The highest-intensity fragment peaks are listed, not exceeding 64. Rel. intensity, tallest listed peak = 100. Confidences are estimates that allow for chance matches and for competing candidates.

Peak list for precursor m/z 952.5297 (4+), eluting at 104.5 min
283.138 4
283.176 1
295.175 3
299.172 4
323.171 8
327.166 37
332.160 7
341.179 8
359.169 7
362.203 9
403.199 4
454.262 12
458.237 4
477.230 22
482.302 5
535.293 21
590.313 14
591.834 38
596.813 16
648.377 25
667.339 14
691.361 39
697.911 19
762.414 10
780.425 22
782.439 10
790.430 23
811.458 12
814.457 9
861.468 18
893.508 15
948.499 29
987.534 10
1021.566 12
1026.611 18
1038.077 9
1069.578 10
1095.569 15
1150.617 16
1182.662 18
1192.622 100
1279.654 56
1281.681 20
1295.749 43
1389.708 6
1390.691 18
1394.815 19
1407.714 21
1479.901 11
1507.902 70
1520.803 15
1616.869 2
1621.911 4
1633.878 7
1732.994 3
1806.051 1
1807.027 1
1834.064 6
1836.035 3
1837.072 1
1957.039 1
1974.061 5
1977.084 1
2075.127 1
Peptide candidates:
1) VLPNFVSRLPSALLPQTPGSVLLQSPFSAVTLDQSK [0.99]
Molecular formula: C174H284N44O51; Mass error: -2.2 ppm; Taxon: Mus musculus; Measured neutral mass: 3806.090 Da; Residues whose order the peaks leave open: V1-L9, P10-L13, P15-T17, P18-S20, Q34-K36
Identified fragments: y3 362.203, y4 477.230, y5 590.313, y6 691.361, y7 790.430, y8 861.468, y9 948.499, y10 1095.569, y11 1192.622, y11(2+) 596.813, y12 1279.654, y13 1407.714, y14 1520.803, y15 1633.878, y19 1974.061, y19(2+) 987.534, y22(2+) 1150.617, b9 1026.611, b13 1394.815, b13(2+) 697.911, b14 1507.902, b17 1834.064, b20(2+) 1038.077, y13-H2O 1389.708, y13-NH3 1390.691, y19-NH3 1957.039, a14 1479.901, internal PQT 327.166, internal SPF 332.160, internal PGSV 341.179, internal PNF 359.169, internal PFSA 403.199, internal PNFV 458.237

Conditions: The sample was sourced from Mus musculus. Sample conditions: material: nuclear extract; extract: GFP-trap immunoprecipitate. Proteins were digested with trypsin. Note that the data were acquired on Q Exactive HF-X with HCD fragmentation.